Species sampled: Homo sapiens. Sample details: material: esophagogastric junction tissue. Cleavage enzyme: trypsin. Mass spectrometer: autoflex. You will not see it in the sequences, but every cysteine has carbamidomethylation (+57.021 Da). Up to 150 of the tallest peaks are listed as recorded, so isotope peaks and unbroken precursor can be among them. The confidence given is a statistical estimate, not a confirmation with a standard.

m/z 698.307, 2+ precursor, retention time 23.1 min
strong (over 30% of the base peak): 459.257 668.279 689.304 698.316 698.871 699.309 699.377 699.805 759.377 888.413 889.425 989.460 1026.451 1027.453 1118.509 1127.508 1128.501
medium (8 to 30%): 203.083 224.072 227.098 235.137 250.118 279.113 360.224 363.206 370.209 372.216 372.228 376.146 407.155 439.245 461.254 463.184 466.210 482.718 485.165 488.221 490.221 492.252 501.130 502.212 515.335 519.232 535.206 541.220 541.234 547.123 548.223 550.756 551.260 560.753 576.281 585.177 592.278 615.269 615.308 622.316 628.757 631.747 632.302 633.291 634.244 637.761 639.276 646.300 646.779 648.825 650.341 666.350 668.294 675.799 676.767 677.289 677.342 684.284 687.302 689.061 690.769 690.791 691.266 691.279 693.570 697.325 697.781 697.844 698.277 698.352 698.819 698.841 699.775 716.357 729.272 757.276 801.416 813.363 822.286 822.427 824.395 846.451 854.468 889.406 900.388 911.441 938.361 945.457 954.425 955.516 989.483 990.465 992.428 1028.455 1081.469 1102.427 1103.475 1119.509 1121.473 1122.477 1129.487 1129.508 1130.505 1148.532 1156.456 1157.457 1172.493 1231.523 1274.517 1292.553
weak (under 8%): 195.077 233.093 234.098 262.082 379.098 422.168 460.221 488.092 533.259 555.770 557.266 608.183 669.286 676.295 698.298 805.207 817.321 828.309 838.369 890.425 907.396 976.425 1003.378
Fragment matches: 1118.509 y(9), 989.460 y(8), 459.257 y(4), 759.377 y(6), 888.413 y(7), 689.304 parent-H2O^2, 250.118 a(2), 990.465 y(8) isotope, 1121.473 b(9), 407.155 b(3), 1119.509 y(9) isotope, 550.756 y(9)-H2O^2, 372.228 y(3), 1122.477 b(9) isotope, 551.260 y(9)-H2O^2 isotope, 1231.523 b(10)-H2O
Candidate sequences:
* NYETENWSPQK: 99%
Modifications: none
Chemical formula: C61H86N16O22
Intensity explained: 18%
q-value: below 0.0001
Organism: Homo sapiens
Neutral mass: 1394.599 Da
Residues whose order the peaks leave open: N1-Y2, N6-W7, Q10-K11